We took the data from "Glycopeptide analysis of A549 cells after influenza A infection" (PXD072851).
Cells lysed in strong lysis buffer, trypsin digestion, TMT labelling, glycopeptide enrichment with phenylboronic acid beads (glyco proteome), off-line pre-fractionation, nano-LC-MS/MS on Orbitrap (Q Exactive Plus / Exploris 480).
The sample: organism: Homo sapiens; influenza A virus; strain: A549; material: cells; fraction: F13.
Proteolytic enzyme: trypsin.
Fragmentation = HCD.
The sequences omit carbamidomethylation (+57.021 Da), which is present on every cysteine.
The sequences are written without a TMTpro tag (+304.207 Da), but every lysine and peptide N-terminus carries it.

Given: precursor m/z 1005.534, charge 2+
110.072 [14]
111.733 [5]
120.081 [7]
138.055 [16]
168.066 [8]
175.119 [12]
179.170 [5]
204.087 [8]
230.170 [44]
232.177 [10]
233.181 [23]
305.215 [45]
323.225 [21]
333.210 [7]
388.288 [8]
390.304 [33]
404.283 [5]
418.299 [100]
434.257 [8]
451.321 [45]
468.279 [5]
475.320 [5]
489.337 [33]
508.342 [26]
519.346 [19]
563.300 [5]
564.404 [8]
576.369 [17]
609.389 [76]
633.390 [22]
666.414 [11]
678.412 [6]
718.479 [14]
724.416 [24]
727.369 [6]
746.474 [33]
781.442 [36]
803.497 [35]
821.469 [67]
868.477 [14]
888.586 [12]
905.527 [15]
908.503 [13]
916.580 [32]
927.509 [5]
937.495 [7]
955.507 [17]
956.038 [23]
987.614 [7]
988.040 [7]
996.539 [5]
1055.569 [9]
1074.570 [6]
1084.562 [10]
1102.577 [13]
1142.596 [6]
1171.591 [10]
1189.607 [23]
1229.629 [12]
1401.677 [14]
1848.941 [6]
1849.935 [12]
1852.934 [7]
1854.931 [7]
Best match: LTFDSSFSPN[Deamidated]TGK, firm
Chemical formula: C78[13C]14H142N16[15N]4O29
Calculated monoisotopic mass: 2009.0603 Da
Cleavages seen: 12 of 12
Precursor neutral mass: 2009.053 Da
Annotation:
b1: 418.299
y3: 609.389
y5: 821.469
y1: 451.321
cleaved tag: 305.215
b4: 781.442
a1: 390.304
y2: 508.342
y4: 724.416
b8: 1189.607
b2: 519.346
b6: 955.507
b5: 868.477
b10: 1401.677
y6: 908.503
b7: 1102.577
y9: 1229.629
b3: 666.414
b8-H2O: 1171.591
b7-H2O: 1084.562
y7: 1055.569
b6-H2O: 937.495
imm(F): 120.081
y8: 1142.596
a6: 927.509
prec-H2O²⁺: 996.539